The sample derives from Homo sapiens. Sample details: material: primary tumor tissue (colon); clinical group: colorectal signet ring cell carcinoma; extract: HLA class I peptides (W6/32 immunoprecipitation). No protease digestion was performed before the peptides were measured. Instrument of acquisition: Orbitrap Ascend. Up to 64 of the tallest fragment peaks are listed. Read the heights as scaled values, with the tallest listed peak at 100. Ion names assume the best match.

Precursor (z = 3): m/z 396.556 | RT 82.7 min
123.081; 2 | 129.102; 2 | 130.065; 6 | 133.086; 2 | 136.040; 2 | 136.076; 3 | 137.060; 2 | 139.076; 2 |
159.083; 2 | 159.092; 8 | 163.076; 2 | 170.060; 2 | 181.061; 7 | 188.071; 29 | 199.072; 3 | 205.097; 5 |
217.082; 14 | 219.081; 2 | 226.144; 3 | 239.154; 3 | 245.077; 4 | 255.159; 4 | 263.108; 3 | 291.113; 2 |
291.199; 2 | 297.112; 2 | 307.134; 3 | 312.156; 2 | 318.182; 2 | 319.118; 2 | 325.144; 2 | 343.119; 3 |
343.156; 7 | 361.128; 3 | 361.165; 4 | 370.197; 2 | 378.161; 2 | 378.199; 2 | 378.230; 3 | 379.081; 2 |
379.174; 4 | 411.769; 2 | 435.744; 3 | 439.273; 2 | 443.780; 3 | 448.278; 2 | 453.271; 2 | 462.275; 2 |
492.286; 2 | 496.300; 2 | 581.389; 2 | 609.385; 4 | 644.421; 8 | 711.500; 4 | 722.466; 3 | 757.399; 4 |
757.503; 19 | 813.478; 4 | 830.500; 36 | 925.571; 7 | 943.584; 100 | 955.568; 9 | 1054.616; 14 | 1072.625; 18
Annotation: 943.584 is y7, 830.500 is y6, 1072.625 is y8, 217.082 is a2, 1054.616 is y8-18, 159.092 is W immonium, 925.571 is y7-18, 205.097 is y1, 813.478 is y6-17, 757.399 is b6, 245.077 is b2, 435.744 is b7^2+, 370.197 is b6-18^2+, 492.286 is b8^2+, 318.182 is y2
Peptide candidates:
1. DEISRRLIW | secure
Mods: none | Chemical formula: C53H86N16O15 | Monoisotopic mass: 1186.6459 Da | Explained intensity: 54% | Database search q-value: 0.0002 | Taxon: Homo sapiens | Observed mass: 1186.646 Da